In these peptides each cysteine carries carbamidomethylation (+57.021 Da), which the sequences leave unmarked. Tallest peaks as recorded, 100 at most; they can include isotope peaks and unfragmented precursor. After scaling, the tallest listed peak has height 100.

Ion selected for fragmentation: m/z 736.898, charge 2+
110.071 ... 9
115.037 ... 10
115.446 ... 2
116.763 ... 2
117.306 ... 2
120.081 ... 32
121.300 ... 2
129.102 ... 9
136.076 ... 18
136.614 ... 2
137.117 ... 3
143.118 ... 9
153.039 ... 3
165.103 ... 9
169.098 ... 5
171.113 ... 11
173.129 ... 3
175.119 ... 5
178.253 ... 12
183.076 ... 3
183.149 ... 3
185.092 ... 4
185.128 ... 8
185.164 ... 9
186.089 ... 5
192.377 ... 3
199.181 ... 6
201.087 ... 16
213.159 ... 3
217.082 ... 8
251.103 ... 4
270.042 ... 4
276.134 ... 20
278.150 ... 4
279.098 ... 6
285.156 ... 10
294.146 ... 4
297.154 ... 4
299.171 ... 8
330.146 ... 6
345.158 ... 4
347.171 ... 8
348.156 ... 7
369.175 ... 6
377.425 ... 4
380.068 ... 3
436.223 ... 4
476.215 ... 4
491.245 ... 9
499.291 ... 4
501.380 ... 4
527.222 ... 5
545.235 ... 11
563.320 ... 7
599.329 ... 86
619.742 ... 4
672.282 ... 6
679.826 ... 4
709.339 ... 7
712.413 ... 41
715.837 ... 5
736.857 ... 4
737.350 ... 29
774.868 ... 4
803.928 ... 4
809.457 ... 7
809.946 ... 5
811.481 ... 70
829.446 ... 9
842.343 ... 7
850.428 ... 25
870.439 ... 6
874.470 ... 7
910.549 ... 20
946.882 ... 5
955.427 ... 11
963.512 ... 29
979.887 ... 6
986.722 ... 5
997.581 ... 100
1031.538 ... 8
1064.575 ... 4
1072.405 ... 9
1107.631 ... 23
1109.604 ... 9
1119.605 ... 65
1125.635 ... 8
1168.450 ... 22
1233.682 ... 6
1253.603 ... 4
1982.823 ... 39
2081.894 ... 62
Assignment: EAFQSVVLPAFEK(+8.01)
Certainty: 99%
Formula: C63[13C]6H105N13[15N]2O20
Intensity explained: 44%
Cleavages seen: 7 of 12
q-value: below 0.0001
From protein: Enhancer of mRNA-decapping protein 4 (EDC4, Q6P2E9)
Ions assigned:
120.081  imm F
137.117  y(1)-H2O
169.098  int(PA)
183.076  b(2)-H2O
185.164  int(VL-CO)
201.087  b(2)
213.159  int(VL)
276.134  int(FQ)
330.146  b(3)-H2O
347.171  int(AFQ)
348.156  b(3)
476.215  b(4)
499.291  y(9)(2+)
545.235  b(5)-H2O
563.320  y(10)(2+)
599.329  y(5)
712.413  y(6)
811.481  y(7)
874.470  b(8)
910.549  y(8)
997.581  y(9)
1107.631  y(10)-H2O
1125.635  y(10)

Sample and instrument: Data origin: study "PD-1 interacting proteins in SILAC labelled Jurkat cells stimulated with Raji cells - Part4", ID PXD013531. Species of origin: Homo sapiens. Recorded for this sample: strain: Jurkat T cells with heavy-labelled Raji B cells; material: PD-1-OST affinity-purified complexes from cell lysate; extract: Strep-Tactin affinity purification. Protease used: trypsin. Spectra from Orbitrap Fusion Lumos. Peaks come from MaxQuant's processed lists, in which most multiply charged fragments are given as 1+.